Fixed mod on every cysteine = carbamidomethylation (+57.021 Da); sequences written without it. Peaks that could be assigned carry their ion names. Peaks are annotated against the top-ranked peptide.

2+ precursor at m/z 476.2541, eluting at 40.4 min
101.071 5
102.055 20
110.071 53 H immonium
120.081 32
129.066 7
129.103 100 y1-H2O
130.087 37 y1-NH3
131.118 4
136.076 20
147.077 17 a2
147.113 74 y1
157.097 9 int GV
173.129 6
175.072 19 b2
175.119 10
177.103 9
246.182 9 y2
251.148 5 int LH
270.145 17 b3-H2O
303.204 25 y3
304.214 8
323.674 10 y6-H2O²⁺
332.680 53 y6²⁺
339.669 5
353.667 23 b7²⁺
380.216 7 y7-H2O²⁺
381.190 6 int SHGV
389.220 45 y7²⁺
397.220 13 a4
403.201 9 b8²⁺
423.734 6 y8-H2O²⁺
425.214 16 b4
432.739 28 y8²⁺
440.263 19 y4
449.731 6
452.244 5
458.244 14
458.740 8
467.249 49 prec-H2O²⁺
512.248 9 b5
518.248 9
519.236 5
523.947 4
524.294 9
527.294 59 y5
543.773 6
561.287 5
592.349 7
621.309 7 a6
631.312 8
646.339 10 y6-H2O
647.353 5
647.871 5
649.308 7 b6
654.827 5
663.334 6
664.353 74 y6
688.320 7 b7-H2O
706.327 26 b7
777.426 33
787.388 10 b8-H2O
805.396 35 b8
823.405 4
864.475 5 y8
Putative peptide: SSLHSHGVK
Probability: 99%
PTMs: none
Chemical formula: C40H66N14O13
Monoisotopic mass: 950.4934 Da
Mass error: +0.3 ppm
Matched intensity: 77%
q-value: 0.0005
Neutral mass: 950.494 Da
Order not fixed by the main ion series: none

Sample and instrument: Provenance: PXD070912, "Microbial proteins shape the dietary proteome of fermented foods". The sample: material: tempeh; extract: SDS lysate, S-Trap tryptic peptides. Cleavage enzyme: trypsin. Instrument: Orbitrap Exploris 480, HCD.